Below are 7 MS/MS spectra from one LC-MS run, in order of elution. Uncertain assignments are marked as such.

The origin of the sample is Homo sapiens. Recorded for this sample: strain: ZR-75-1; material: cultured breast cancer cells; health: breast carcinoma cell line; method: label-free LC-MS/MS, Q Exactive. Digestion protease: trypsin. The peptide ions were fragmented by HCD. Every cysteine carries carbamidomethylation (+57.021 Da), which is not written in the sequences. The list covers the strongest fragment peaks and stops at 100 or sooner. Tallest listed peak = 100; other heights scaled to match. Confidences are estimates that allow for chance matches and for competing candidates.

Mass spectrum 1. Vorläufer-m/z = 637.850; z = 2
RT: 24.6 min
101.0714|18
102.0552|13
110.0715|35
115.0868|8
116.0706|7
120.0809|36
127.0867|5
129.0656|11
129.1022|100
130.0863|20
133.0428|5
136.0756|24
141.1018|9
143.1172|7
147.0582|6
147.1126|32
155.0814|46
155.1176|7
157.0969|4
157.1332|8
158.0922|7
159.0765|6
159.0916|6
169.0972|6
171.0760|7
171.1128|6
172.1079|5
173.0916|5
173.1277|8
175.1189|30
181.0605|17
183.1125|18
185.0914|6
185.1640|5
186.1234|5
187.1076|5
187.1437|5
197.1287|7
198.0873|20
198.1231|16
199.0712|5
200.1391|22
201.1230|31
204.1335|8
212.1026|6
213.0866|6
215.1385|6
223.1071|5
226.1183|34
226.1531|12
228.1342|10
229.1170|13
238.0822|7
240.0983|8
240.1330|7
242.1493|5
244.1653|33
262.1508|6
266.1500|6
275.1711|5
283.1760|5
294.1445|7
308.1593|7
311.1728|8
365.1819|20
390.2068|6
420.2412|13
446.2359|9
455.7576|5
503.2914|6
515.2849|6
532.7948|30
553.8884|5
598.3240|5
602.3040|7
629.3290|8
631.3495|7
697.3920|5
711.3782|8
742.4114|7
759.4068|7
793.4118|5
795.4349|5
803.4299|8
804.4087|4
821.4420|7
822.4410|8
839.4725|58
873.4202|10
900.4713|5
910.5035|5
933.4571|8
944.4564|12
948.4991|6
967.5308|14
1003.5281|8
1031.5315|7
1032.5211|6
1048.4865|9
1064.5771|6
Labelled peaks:
- 101.07: imm Q
- 129.10: y1-H2O
- 130.09: y1-NH3
- 147.11: y1
- 183.11: a2
- 226.12: internal-PGA
- 226.15: y2-H2O
- 244.17: y2
- 308.16: b3
- 365.18: b4
- 420.24: y8++
- 455.76: y9++
- 532.79: y11++
- 629.33: precursor-NH3++
- 742.41: y7
- 822.44: y8-NH3
- 839.47: y8
- 910.50: y9
- 967.53: y10
- 1003.53: a11
- 1031.53: b11
- 1064.58: y11
Top hit: [Gln->pyro-Glu]-QVPGAPGRPSTPK (90%)
Theoretical neutral mass: 1273.6779 Da; From protein: Signal peptide, CUB and EGF-like domain-containing protein 2 (SCUBE2, Q9NQ36)

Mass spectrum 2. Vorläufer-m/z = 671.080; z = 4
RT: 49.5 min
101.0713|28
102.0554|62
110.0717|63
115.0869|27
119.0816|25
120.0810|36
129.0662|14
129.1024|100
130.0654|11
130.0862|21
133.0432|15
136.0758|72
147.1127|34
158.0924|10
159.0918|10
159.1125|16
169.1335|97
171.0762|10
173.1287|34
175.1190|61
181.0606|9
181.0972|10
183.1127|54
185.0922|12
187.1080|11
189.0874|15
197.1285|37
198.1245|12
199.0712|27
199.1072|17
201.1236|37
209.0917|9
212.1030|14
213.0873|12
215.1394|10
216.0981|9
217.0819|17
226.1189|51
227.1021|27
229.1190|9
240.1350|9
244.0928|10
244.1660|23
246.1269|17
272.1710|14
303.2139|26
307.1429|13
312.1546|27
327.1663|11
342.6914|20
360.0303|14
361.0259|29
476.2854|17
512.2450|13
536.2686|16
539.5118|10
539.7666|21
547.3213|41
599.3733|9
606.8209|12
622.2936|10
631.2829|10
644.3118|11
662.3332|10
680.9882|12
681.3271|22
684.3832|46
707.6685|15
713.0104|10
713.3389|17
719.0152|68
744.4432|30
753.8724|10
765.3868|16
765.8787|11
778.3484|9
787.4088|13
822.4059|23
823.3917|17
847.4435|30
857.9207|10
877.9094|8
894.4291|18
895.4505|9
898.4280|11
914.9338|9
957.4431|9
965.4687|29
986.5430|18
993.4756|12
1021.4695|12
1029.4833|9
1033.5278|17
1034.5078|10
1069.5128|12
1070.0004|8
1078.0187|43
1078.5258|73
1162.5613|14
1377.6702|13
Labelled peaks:
- 102.06: imm E
- 110.07: imm H
- 136.08: imm Y
- 158.09: y1-NH3
- 159.09: imm W
- 173.13: a2
- 175.12: y1
- 183.11: b2-H2O
- 201.12: b2
- 312.15: b3-H2O
- 342.69: y6++
- 476.29: y4
- 547.32: y5
- 684.38: y6
- 753.87: y12++
- 822.41: y13++
- 847.44: y7
- 857.92: y14++
- 914.93: y15++
- 965.47: y16++
- 1021.47: b10-NH3
- 1033.53: y8
- 1069.51: y18-H2O++
- 1070.00: y18-NH3++
- 1078.53: y18++
- 1162.56: y9
- 1377.67: y11
Top hit: LSEPVPQ[Deamidated]TNAHESKEWYHASLTR (60%); alternatively LSEPVPQTNAHESKEWYHASLTR selected as M+1 (35%)
Either deamidation, or the instrument picked a heavier isotope.
From protein: 1-phosphatidylinositol 4,5-bisphosphate phosphodiesterase gamma-1 (PLCG1, P19174)

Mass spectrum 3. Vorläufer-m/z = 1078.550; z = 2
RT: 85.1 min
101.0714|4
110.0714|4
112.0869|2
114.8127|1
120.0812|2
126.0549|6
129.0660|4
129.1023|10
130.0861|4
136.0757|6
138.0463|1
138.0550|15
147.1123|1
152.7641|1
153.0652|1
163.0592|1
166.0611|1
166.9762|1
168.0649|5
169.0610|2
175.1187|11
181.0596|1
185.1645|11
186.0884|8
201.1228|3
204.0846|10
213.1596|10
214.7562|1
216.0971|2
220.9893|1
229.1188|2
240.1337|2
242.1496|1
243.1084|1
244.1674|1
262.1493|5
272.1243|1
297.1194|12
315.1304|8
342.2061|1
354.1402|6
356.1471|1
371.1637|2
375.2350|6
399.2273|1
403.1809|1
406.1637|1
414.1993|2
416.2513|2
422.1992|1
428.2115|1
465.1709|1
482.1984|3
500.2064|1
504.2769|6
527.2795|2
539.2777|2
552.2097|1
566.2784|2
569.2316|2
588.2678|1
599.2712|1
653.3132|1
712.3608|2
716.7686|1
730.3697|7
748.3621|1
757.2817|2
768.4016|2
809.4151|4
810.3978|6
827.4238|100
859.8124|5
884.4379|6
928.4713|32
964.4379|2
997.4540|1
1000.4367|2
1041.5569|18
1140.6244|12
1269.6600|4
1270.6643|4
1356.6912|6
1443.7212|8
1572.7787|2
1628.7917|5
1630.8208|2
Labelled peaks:
- 101.07: imm Q
- 112.09: imm R-NH3
- 175.12: y1
- 185.16: a2
- 186.09: internal-GQ
- 201.12: internal-IS
- 213.16: b2
- 216.10: internal-QS
- 229.12: internal-VE
- 243.11: internal-GQG
- 262.15: y2
- 297.12: internal-EGQ-H2O
- 315.13: internal-EGQ
- 342.21: b3
- 356.15: internal-PEE
- 371.16: internal-GQGQ
- 375.24: y3
- 399.23: b4
- 403.18: internal-SSEV
- 414.20: internal-VEGQ
- 504.28: y4
- 527.28: b5
- 566.28: internal-PPEEI
- 653.31: internal-PPEEIS
- 712.36: b7
- 730.37: y6
- 809.42: y7-H2O
- 810.40: y7-NH3
- 827.42: y7
- 928.47: y8
- 997.45: b10-H2O
- 1041.56: y9
- 1140.62: y10
- 1269.66: y11
- 1270.66: y11 13C
- 1356.69: y12
- 1443.72: y13
- 1628.79: y15
Top hit: IVEGQGQSSEVITPPEEISR selected as M+1 (90%)
Theoretical neutral mass: 2154.0804 Da; From protein: Kinesin-like protein KIF1B (KIF1B, O60333)

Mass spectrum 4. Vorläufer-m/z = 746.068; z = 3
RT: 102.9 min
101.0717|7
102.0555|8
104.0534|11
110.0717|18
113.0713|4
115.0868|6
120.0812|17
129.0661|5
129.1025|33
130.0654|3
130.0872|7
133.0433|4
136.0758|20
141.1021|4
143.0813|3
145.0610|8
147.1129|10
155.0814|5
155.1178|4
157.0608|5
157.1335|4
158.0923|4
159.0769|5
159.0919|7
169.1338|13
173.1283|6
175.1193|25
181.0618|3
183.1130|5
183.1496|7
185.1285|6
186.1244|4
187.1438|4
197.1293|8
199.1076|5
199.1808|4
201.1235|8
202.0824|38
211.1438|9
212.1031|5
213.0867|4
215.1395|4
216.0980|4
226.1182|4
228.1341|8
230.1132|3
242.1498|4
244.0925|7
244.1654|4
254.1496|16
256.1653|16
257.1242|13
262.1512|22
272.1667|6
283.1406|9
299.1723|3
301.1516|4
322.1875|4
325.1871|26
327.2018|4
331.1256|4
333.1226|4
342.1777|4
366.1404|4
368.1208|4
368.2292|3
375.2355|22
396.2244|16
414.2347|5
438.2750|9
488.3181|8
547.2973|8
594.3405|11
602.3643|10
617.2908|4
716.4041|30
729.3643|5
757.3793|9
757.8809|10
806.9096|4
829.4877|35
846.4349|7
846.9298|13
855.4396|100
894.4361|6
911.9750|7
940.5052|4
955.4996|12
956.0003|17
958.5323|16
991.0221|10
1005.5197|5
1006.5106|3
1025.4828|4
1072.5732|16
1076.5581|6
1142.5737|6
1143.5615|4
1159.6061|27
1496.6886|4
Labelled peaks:
- 102.06: imm E
- 115.09: a2
- 120.08: imm F
- 143.08: b2
- 158.09: y1-NH3
- 175.12: y1
- 216.10: internal-GAS
- 226.12: internal-GPA
- 254.15: internal-PVG
- 256.17: b3
- 327.20: b4
- 396.22: b5-H2O
- 414.23: b5
- 547.30: y12++
- 594.34: y6
- 617.29: internal-PVGSFE
- 757.38: y16++
- 757.88: y16++ 13C
- 806.91: y17++
- 846.43: y18-H2O++
- 846.93: y18-NH3++
- 855.44: y18++
- 911.98: y19++
- 955.50: y20++
- 956.00: y20++ 13C
- 991.02: y21++
- 1005.52: y11-NH3
- 1076.56: y12-NH3
Top hit: AAIASIPVGSFEAGASGRPGPAPR (90%)
Theoretical neutral mass: 2235.1760 Da; From protein: Protein capicua homolog (CIC, Q96RK0)

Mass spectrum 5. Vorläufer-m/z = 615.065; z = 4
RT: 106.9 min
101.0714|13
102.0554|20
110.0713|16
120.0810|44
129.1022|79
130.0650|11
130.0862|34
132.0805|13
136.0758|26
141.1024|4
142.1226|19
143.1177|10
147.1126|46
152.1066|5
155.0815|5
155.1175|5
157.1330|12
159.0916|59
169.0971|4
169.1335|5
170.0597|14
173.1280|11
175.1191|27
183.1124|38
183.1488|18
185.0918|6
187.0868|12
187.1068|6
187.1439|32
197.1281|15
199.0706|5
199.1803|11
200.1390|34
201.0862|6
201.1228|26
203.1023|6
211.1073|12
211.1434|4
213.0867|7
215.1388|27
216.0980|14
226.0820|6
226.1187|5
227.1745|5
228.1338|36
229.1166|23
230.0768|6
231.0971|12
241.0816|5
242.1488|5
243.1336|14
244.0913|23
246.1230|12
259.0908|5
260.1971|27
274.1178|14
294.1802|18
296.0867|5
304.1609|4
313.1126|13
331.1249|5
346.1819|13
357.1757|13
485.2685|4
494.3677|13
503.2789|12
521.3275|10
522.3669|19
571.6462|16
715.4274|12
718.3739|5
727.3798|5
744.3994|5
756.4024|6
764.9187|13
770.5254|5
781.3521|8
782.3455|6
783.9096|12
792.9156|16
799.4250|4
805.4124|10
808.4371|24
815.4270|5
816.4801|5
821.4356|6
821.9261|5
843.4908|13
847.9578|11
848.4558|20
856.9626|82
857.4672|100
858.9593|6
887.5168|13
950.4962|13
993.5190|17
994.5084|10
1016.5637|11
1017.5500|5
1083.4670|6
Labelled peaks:
- 101.07: imm Q
- 102.06: imm E
- 129.10: y1-H2O
- 130.09: y1-NH3
- 147.11: y1
- 159.09: imm W
- 187.14: y3++
- 201.12: a2
- 211.11: b2-H2O
- 229.12: b2
- 260.20: y2
- 313.11: internal-NES-H2O
- 331.12: internal-NES
- 357.18: internal-PSTA
- 521.33: y8++
- 571.65: y15+++
- 756.40: y13-NH3++
- 764.92: y13++
- 770.53: y6
- 799.43: y14-H2O++
- 808.44: y14++
- 847.96: y15-H2O++
- 848.46: y15-NH3++
- 856.96: y15++
- 857.47: y15++ 13C
- 993.52: y17++
- 1083.47: b10-H2O
Top hit: LDNESWPSTAEADRDRLQLIK (99%)
Theoretical neutral mass: 2456.2296 Da; From protein: Protein WWC3 (WWC3, Q9ULE0)

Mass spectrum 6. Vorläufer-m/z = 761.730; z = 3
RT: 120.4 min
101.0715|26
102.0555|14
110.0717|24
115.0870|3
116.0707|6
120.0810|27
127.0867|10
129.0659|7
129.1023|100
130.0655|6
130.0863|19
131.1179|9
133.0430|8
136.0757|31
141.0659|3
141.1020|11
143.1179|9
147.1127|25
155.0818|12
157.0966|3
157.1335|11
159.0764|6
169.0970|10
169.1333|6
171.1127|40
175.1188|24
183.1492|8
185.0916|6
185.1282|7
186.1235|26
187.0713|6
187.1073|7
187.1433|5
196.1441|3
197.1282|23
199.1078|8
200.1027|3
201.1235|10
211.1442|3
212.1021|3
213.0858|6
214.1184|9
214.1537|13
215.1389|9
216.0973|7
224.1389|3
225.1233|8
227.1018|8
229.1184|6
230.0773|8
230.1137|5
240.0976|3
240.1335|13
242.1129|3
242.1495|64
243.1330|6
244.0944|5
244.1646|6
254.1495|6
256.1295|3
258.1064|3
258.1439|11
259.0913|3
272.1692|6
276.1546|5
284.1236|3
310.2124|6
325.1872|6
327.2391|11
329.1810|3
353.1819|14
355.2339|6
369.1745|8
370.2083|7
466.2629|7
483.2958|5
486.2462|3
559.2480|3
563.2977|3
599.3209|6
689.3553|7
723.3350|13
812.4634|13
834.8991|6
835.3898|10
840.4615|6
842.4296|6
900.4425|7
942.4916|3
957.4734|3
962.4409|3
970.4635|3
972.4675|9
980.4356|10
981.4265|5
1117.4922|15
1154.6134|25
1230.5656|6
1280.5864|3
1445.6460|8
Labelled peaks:
- 101.07: imm Q
- 102.06: imm E
- 110.07: imm H
- 129.10: y1-H2O
- 130.09: y1-NH3
- 133.04: imm C(cam)
- 143.12: a2
- 147.11: y1
- 171.11: b2
- 214.15: a3
- 224.14: b3-H2O
- 242.15: b3
- 258.14: y2-H2O
- 276.15: y2
- 327.24: a4
- 329.18: internal-QLS
- 355.23: b4
- 370.21: internal-QLQ
- 466.26: b5-NH3
- 483.30: b5
- 559.25: y9++
- 563.30: y5
- 723.34: y6
- 834.90: y14-H2O++
- 835.39: y14-NH3++
- 900.44: y15++
- 980.44: y8
- 1117.49: y9
- 1230.57: y10
- 1445.65: y12
Top hit: IGALQLQLSQLHEQCSSLEK selected as M+1 (85%)
Theoretical neutral mass: 2281.1736 Da; From protein: RUN and FYVE domain-containing protein 1 (RUFY1, Q96T51)

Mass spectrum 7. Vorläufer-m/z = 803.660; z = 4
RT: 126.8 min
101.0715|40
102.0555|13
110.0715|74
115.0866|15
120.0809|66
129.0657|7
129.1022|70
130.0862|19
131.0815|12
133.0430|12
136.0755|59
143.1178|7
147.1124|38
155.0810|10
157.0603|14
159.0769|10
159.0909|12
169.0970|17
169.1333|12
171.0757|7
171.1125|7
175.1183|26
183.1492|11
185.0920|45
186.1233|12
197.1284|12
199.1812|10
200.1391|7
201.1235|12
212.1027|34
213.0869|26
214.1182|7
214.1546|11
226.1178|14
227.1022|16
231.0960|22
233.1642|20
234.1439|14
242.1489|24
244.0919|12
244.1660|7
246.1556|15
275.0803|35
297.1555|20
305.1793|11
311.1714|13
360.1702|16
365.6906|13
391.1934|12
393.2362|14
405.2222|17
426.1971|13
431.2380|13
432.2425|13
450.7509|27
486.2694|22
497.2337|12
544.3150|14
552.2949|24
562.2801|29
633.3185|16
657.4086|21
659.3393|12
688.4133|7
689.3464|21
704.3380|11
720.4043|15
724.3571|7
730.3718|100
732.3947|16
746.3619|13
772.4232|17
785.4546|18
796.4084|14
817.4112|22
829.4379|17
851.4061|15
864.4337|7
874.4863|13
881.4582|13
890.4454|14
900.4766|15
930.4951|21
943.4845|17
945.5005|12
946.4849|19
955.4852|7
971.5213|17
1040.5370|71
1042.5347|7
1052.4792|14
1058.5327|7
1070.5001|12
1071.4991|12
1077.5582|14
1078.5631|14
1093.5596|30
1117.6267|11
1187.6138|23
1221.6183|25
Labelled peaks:
- 101.07: imm Q
- 102.06: imm E
- 110.07: imm H
- 120.08: imm F
- 129.10: y1-H2O
- 130.09: y1-NH3
- 147.11: y1
- 185.09: a2
- 213.09: b2
- 234.14: y2
- 297.16: internal-PAQ
- 305.18: y3
- 311.17: internal-PNV
- 365.69: y7++
- 391.19: b4-H2O
- 405.22: internal-PGHL
- 426.20: internal-PAQE
- 431.24: internal-PPVH
- 450.75: b8++
- 486.27: b9++
- 497.23: internal-PAQEA
- 552.29: internal-PGHLF
- 562.28: y5
- 633.32: y6
- 657.41: internal-PPVHLL
- 659.34: b6
- 688.41: internal-PVHLLQ
- 689.35: y20+++
- 724.36: b21+++
- 730.37: y7
- 772.42: b7
- 796.41: y15++
- 829.44: y8
- 881.46: y17-H2O++
- 890.45: y17++
- 900.48: b8
- 943.48: y9
- 971.52: b9
- 1040.54: y10
- 1187.61: y11
Top hit: DPPVHLLQASSSAQSTPGHLFPNVPAQEASK selected as M+1 (90%)
Theoretical neutral mass: 3209.6105 Da; From protein: snRNA-activating protein complex subunit 4 (SNAPC4, Q5SXM2)